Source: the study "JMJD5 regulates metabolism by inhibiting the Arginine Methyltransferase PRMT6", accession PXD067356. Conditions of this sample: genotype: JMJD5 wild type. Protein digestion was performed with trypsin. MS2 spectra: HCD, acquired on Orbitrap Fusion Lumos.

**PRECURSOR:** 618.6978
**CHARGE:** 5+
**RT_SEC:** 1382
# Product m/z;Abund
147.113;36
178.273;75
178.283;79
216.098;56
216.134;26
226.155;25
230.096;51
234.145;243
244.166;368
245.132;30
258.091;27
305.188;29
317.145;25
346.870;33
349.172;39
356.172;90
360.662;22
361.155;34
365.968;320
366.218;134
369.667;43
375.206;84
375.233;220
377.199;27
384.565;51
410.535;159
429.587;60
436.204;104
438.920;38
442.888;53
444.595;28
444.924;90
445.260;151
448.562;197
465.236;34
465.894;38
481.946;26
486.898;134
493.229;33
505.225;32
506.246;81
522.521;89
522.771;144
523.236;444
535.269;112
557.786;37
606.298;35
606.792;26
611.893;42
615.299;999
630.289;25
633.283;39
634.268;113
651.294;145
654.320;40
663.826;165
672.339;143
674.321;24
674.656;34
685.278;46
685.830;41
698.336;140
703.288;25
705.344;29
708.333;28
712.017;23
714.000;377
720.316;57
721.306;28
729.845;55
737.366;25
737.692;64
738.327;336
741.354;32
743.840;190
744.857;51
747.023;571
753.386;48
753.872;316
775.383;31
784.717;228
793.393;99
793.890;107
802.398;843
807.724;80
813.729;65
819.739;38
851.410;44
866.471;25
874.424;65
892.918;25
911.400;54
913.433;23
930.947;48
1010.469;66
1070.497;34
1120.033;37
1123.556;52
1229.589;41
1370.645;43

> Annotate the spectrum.
y1 147.113
y2 234.145
y3 349.172
y4 436.204
y5 523.236
y6 651.294
y7 738.327
y7²⁺ 369.667
y8 851.410
y13²⁺ 705.344
y14²⁺ 753.872
y15²⁺ 802.398
y15³⁺ 535.269
y17²⁺ 930.947
b3 356.172
b4 493.229
b5 630.289
b9²⁺ 557.786
b10 1229.589
b10²⁺ 615.299
b10³⁺ 410.535
b11²⁺ 663.826
b11³⁺ 442.888
b12²⁺ 743.840
b18²⁺ 1070.497
b18³⁺ 714.000
b19²⁺ 1120.033
b19³⁺ 747.023
b20³⁺ 784.717
b21³⁺ 813.729
y2-H2O 216.134
y5-H2O 505.225
y6-H2O 633.283
y6-NH3 634.268
y6-H2O²⁺ 317.145
y7-H2O 720.316
y7-NH3 721.306
y7-H2O²⁺ 360.662
y7-NH3²⁺ 361.155
y15-H2O²⁺ 793.393
y15-NH3²⁺ 793.890
b10-H2O²⁺ 606.298
b10-NH3²⁺ 606.792
a4 465.236
internal SQ 216.098
internal PC(cam)-CO 230.096
internal PC(cam) 258.091
internal PPSRSE 654.320

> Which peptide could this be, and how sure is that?
FAHHHLRSQDPC(cam)PPSRSEVLSQSSDSK - 0.99

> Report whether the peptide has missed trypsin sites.
The number of missed sites is 2: after R7 and R16.